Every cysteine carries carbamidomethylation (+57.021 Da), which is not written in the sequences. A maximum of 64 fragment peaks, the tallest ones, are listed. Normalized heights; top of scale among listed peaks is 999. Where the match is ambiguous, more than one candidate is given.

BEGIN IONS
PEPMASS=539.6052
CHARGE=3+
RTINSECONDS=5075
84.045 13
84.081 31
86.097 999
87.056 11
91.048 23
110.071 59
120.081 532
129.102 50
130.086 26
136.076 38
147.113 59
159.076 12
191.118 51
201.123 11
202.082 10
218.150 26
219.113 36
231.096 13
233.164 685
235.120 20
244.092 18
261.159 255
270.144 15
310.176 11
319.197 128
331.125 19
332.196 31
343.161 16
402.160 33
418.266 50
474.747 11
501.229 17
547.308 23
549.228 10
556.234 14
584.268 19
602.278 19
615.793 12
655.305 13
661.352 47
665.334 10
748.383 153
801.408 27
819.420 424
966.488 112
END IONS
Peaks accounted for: 84.045 imm. Q-NH3, 86.097 imm. L/I, 87.056 imm. N, 270.144 b3-H2O, 343.161 IND internal, 615.793 y10^2, 665.334 y11^2
Ranked matches:
1. SSLVQINDDADRQR (0.60)
Measured neutral mass: 1615.794 Da
Probably co-isolated: IFASNEVTAK [z=2] - 147.113 y1, 218.150 y2, 261.159 b2, 319.197 y3, 332.196 b3, 418.266 y4, 547.308 y5, 661.352 y6, 748.383 y7, 819.420 y8, 966.488 y9

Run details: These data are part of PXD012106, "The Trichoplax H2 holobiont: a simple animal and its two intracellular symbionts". Sample species: Trichoplax sp. H2. Recorded for this sample: material: whole animals. Protease for the digest: trypsin. Recorded with HCD fragmentation (instrument: Q Exactive).